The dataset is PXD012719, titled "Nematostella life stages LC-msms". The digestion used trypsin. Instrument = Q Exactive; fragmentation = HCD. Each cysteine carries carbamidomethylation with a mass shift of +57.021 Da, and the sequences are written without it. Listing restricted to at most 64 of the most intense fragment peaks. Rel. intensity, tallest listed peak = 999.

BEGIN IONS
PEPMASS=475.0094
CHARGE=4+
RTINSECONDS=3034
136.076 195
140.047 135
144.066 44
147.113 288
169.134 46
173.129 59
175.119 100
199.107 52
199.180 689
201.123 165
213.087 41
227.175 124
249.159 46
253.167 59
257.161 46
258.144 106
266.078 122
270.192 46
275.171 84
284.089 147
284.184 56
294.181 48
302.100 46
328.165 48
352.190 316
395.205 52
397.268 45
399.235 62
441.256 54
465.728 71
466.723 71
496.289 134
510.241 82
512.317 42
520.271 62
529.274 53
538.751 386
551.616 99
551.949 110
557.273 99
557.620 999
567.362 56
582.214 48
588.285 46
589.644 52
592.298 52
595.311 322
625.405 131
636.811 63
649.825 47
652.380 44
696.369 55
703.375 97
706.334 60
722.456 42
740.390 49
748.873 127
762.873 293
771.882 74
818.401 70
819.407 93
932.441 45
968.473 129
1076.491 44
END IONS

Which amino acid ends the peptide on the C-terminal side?
Lysine, i.e. K.

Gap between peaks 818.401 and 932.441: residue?
Observed 114.040, residue mass 114.043, matched to asparagine (N).

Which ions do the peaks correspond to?
147.113: y1 | 199.180: a2 | 227.175: b2 | 258.144: y2-H2O | 270.192: int LR | 352.190: y6++ | 399.235: int LRE | 466.723: y8++ | 496.289: int LREP | 510.241: y9++ | 512.317: int ILRE | 538.751: y10++ | 557.620: y15+++ | 588.285: y11++ | 595.311: y16+++ | 625.405: b5 | 636.811: y12++ | 703.375: y6 | 722.456: b6 | 818.401: y7 | 932.441: y8 | 1076.491: y10

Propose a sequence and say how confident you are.
LILREPVGSNDSRSPEK (prob. 99%)

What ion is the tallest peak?
The ion y15+++ gives the peak at m/z 557.620; it corresponds to the last 15 residues (LREPVGSNDSRSPEK), charge 3+.

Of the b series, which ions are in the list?
b2, b5 and b6.

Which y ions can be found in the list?
y1, y6, y7, y8, y9, y10, y11, y12, y15 and y16.